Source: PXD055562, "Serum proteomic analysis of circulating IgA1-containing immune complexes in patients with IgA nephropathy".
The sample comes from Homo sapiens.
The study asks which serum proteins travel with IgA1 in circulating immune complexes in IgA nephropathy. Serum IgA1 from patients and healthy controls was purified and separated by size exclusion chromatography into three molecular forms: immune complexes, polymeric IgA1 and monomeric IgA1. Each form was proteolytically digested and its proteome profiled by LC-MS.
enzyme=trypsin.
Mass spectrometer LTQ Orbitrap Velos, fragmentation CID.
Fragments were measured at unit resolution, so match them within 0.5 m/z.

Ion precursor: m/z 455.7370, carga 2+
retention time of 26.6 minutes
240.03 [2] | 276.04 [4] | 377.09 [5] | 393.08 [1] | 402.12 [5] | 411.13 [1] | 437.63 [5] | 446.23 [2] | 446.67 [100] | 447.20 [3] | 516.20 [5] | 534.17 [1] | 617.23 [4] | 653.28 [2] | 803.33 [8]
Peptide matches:
1. EKYLTWA	0.99
Molecular formula: C44H63N9O12; Calculated mass: 909.4596 Da; Cleavages seen: 2 of 6; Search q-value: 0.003; Order taken from the database: E1-L4, W6-A7
Fragment assignments: 276.04 y2 | 377.09 y3 | 534.17 b4 | 240.03 b2-H2O | 516.20 b4-H2O | 617.23 b5-H2O | 803.33 b6-H2O | 393.08 a3 | 446.67 parent-H2O^2